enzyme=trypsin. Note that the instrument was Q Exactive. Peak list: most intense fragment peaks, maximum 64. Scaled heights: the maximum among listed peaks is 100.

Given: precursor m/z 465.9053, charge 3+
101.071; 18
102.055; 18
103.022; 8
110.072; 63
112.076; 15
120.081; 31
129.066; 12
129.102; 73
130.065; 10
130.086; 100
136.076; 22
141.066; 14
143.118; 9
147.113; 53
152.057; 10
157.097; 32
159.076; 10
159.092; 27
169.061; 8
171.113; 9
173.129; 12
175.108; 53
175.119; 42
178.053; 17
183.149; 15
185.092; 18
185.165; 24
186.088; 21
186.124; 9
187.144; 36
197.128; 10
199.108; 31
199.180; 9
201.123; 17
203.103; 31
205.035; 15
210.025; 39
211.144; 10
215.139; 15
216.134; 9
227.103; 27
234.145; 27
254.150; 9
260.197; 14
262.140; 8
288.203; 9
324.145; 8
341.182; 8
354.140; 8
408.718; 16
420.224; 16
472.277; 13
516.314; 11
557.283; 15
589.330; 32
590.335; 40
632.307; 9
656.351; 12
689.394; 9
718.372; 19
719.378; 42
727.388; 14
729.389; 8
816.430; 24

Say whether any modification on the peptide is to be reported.
No, none to report.

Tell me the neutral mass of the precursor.
Subtract 1.00728 from the m/z and multiply the result by 3: 1394.694 Da.

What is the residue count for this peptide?
The peptide has 12 residues.

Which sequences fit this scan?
{"TTISEHAVHWSK": 0.99}

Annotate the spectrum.
102.055  immonium E
110.072  immonium H
129.102  y1-H2O
130.086  y1-NH3
147.113  y1
159.092  immonium W
175.108  a2
185.092  b2-H2O
203.103  b2
216.134  y2-H2O
234.145  y2
354.140  internal SEH
420.224  y3
557.283  y4
656.351  y5
727.388  y6

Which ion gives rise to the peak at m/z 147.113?
The peak at m/z 147.113 comes from y1, that is, the last residue (K), charge 1+.

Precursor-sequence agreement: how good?
Error -0.1 ppm vs. calculated m/z 465.9054.

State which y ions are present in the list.
y1, y2, y3, y4, y5 and y6.

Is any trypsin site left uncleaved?
It has none.